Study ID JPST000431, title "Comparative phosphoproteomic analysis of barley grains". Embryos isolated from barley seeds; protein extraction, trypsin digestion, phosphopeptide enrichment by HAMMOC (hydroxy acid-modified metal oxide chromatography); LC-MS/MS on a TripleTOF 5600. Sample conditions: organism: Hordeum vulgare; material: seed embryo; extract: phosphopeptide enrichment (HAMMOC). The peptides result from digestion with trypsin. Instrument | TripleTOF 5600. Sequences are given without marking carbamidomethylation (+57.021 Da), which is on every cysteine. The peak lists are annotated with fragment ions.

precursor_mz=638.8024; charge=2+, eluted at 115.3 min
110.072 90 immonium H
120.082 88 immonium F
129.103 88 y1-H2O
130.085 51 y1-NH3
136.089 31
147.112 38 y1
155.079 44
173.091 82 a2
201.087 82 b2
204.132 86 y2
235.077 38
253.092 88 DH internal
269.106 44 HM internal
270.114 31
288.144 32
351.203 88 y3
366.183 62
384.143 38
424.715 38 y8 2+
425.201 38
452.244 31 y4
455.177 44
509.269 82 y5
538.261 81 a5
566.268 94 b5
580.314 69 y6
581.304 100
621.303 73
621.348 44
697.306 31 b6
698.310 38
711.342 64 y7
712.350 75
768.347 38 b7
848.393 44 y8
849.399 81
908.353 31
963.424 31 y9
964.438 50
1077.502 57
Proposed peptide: AELDHMAGTFGK (99%)
PTMs: none | Elemental formula: C55H85N15O18S | Calculated monoisotopic mass: 1275.5918 Da | Matched intensity: 61% | Bond coverage: 10 of 11 | Order taken from the database: A1-E2